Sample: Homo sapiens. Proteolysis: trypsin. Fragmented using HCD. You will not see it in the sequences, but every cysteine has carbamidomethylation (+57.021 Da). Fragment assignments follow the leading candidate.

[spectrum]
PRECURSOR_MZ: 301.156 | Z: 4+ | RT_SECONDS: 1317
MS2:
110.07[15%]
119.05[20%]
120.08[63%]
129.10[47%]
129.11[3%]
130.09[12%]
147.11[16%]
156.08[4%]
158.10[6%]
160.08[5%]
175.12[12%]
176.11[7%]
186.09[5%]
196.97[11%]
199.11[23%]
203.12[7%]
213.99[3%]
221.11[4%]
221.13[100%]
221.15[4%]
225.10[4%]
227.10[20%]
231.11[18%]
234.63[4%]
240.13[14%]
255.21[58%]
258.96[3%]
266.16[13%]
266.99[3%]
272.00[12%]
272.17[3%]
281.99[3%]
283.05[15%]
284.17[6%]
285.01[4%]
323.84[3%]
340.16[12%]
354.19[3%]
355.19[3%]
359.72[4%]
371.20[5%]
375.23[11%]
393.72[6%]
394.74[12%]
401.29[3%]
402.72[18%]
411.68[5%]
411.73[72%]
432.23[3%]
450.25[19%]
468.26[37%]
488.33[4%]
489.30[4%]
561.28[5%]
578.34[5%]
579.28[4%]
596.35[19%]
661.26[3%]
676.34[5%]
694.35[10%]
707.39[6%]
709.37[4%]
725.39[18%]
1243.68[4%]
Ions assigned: 147.11 -> y1, 284.17 -> y2, 371.20 -> y3, 468.26 -> y4, 234.63 -> y4(2+), 596.35 -> y5, 725.39 -> y6, 411.73 -> y7(2+), 129.10 -> y1-18, 130.09 -> y1-17, 266.16 -> y2-18, 450.25 -> y4-18, 578.34 -> y5-18, 707.39 -> y6-18, 354.19 -> y6-18(2+), 402.72 -> y7-18(2+), 676.34 -> internal PEKPSH, 110.07 -> Imm-H, 120.08 -> Imm-F
Ranking:
1. MTFPEKPSHK 0.99
Chemical formula: C54H84N14O15S
Explained intensity: 45%
Bonds covered: 7 of 9
Residues the ladder does not order: M1-F3